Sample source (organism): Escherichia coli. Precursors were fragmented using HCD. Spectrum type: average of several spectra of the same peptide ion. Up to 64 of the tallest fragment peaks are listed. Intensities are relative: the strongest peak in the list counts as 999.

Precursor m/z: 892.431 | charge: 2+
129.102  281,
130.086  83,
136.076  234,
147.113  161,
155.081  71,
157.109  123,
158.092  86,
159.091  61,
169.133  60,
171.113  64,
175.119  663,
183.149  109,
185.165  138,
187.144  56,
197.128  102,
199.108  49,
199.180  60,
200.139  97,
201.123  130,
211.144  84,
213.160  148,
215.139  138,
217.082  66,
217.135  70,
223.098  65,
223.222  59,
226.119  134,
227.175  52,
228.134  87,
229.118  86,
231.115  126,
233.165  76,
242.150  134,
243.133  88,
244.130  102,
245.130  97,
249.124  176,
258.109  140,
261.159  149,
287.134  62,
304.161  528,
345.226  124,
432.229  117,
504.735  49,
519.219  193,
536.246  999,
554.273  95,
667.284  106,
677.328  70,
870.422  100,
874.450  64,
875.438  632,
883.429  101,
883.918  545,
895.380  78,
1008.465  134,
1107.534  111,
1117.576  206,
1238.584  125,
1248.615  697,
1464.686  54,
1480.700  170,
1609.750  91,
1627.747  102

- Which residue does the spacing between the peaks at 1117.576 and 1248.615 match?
  Measured gap 131.039 versus residue mass 131.040: a match to methionine (M).

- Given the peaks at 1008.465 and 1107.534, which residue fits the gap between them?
  The spacing of 99.069 matches valine (V), whose residue mass is 99.068.

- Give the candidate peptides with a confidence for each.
  RYTDMPMLVMLEER (confidence 99%)

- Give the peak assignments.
  175.119	y(1)
304.161	y(2)
677.328	y(5)
1117.576	y(9)
1248.615	y(10)
1464.686	y(12)
1627.747	y(13)
536.246	b(4)
667.284	b(5)
895.380	b(7)
1008.465	b(8)
504.735	b(8)^2
1107.534	b(9)
554.273	b(9)^2
1238.584	b(10)
1480.700	b(12)
1609.750	b(13)
157.109	y(1)-H2O
158.092	y(1)-NH3
287.134	y(2)-NH3
519.219	b(4)-NH3
883.429	prec-H2O^2
883.918	prec-NH3^2
185.165	int. LV-CO
213.160	int. LV
215.139	int. LE-CO
217.082	int. TD
217.135	int. ML-CO
231.115	int. VM
243.133	int. LE
245.130	int. ML
136.076	imm. Y

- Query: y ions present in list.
  y1, y2, y5, y9, y10, y12 and y13.

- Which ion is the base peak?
  m/z 536.246 is labelled b(4), which refers to the first 4 residues (RYTD), charge 1+.

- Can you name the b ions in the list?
  b4, b5, b7, b8, b9, b10, b12 and b13.

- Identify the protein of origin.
  Respiratory nitrate reductase 1 alpha chain (narG, P09152), residues 333 to 346.